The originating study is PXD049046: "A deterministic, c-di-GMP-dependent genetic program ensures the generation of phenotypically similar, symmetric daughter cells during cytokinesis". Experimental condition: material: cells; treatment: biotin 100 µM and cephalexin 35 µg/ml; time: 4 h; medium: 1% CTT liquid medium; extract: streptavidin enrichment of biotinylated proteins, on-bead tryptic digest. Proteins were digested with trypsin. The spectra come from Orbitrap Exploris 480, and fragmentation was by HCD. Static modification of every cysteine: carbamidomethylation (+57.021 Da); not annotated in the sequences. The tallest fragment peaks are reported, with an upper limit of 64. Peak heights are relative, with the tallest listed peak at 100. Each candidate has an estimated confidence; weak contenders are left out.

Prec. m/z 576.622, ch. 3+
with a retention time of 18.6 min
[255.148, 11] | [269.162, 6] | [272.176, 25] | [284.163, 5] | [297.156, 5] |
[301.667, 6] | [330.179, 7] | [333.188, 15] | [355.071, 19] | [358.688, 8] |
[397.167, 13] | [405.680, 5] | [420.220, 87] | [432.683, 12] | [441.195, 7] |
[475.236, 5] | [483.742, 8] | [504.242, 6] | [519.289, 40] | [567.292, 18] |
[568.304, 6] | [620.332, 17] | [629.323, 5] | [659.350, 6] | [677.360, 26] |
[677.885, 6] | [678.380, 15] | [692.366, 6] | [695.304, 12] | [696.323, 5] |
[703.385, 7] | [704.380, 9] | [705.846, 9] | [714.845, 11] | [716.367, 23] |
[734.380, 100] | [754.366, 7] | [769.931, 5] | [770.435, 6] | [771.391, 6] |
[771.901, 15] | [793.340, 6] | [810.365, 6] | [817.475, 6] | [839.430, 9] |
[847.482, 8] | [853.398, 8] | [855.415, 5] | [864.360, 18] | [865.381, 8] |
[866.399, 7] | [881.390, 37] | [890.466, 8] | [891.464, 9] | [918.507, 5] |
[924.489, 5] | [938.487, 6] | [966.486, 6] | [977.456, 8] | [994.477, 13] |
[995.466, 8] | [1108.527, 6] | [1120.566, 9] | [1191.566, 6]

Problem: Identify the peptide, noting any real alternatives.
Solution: WLNGHSDALGGTVSASR 99%

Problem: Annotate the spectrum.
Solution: 333.188 y3 | 420.220 y4 | 519.289 y5 | 620.332 y6 | 677.360 y7 | 734.380 y8 | 918.507 y10 | 1120.566 y12 | 629.323 y13(2+) | 714.845 y15(2+) | 771.391 y16(2+) | 810.365 b7 | 405.680 b7(2+) | 881.390 b8 | 441.195 b8(2+) | 994.477 b9 | 1108.527 b11 | 301.667 y6-H2O(2+) | 659.350 y7-H2O | 330.179 y7-H2O(2+) | 716.367 y8-H2O | 358.688 y8-H2O(2+) | 705.846 y15-H2O(2+) | 793.340 b7-NH3 | 397.167 b7-NH3(2+) | 864.360 b8-NH3 | 432.683 b8-NH3(2+) | 977.456 b9-NH3 | 1191.566 b12-H2O | 272.176 a2 | 853.398 a8 | 966.486 a9

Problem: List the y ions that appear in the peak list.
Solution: y3, y4, y5, y6, y7, y8, y10, y12, y13, y15 and y16.